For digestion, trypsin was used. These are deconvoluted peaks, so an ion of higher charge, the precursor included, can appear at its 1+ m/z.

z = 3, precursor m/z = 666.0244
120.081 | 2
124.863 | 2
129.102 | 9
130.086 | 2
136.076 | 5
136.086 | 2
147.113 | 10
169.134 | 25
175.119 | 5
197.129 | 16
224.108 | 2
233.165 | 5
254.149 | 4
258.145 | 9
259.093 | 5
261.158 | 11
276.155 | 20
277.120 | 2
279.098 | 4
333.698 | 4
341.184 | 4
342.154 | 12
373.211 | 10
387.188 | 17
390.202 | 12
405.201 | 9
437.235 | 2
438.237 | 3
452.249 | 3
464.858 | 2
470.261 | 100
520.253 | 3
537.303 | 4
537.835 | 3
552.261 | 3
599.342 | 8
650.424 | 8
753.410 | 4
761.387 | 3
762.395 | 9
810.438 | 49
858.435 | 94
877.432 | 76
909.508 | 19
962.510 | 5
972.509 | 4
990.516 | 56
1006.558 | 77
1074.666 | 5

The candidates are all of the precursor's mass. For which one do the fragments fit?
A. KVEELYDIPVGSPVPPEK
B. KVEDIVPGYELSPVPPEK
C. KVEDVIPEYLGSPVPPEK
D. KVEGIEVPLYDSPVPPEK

A.

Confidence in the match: firm
Matched peaks: y1 = 147.113, y2 = 276.155, y3 = 373.211, y4 = 470.261, y6++ = 333.698, y7 = 753.410, y8 = 810.438, y9 = 909.508, y10 = 1006.558, b5 = 599.342, b6 = 762.395, b7 = 877.432, b8 = 990.516, y1-H2O = 129.102, y1-NH3 = 130.086, y2-H2O = 258.145, y4-H2O = 452.249, b8-H2O = 972.509, int(PV-CO) = 169.134, int(PV) = 197.129, int(PVG) = 254.149, int(EE) = 259.093, int(YD) = 279.098, int(PVGS) = 341.184, int(PVGSP) = 438.237, int(PVGSPV) = 537.303, imm. Y = 136.076